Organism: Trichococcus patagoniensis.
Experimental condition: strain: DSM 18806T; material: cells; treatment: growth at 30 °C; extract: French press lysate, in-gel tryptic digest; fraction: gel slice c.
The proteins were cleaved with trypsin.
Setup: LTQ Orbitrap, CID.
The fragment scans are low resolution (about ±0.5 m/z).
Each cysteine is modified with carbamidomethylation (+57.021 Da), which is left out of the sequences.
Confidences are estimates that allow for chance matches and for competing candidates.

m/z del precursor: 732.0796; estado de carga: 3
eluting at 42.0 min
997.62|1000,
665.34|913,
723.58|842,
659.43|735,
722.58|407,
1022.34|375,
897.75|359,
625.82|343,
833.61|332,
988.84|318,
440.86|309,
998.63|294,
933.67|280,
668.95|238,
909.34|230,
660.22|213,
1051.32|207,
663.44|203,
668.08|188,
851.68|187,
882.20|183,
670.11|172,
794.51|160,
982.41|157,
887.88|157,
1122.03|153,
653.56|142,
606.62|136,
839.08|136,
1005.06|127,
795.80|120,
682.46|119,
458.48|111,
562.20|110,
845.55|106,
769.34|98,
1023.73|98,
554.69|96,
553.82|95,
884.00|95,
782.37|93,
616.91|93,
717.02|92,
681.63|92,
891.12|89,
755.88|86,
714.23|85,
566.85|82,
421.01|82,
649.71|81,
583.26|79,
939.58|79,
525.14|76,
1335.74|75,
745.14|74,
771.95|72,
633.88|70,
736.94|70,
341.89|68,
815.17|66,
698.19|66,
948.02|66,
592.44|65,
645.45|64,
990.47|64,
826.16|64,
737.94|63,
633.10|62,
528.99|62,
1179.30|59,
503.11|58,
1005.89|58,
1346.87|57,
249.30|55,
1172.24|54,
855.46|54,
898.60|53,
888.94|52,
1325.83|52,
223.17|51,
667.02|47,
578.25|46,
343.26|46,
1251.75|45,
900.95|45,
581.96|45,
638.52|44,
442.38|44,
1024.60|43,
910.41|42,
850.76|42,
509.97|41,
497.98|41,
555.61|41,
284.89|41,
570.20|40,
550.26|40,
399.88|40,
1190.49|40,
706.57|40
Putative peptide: SIQAEQVLLGEIPDLKNAQK, probability 90%
Modified residues: none | Chemical formula: C96H164N26O32 | Precursor error: +7.5 ppm | Intensity explained: 24% | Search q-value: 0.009 | Residues the ladder does not order: S1-I2, V7-L8, E11-K20
Fragment assignments:
578.25,y10²⁺
663.44,y12²⁺
665.34,y18³⁺
769.34,y14²⁺
833.61,y15²⁺
897.75,y16²⁺
933.67,y17²⁺
982.41,b9
997.62,y18²⁺
1325.83,y12